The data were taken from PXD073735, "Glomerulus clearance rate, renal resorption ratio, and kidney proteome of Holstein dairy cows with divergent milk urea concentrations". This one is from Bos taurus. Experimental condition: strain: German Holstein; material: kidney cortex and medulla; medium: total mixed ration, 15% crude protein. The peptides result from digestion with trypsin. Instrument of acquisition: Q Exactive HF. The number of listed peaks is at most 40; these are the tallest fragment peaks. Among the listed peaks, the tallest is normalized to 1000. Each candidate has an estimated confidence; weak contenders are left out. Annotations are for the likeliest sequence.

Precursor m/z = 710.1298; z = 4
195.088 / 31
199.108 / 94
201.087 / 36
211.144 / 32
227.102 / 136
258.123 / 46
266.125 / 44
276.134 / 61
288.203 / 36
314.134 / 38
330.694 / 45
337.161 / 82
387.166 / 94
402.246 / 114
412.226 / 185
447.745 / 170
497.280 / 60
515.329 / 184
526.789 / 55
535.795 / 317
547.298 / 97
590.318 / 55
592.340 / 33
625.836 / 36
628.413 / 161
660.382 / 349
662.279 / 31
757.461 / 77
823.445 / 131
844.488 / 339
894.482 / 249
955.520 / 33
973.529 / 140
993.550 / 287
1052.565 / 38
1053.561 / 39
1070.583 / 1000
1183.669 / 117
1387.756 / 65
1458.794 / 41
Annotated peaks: 288.203 y2, 402.246 y3, 515.329 y4, 628.413 y5, 757.461 y6, 844.488 y7, 973.529 y8, 1070.583 y9, 535.795 y9++, 1183.669 y10, 592.340 y10++, 1387.756 y12, 1458.794 y13, 195.088 b2, 266.125 b3, 337.161 b4, 547.298 b6, 660.382 b7, 330.694 b7++, 823.445 b8, 412.226 b8++, 894.482 b9, 447.745 b9++, 993.550 b10, 497.280 b10++, 590.318 b11++, 625.836 b12++, 955.520 y8-H2O, 1052.565 y9-H2O, 1053.561 y9-NH3, 526.789 y9-H2O++, 199.108 internal PE-CO, 201.087 internal AE, 211.144 internal PI, 227.102 internal PE, 258.123 internal WA, 276.134 internal AGF, 314.134 internal PES, 387.166 internal WAE
Hits:
* GHAAPILYAVWAEAGFLPESELLNLR 0.99
Calculated monoisotopic mass: 2836.4912 Da
Error: -0.4 ppm
Explained intensity: 99%
Bond coverage: 21 of 25
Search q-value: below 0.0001
Source protein: Transketolase (TKT, Q6B855)
Taxon: Bos taurus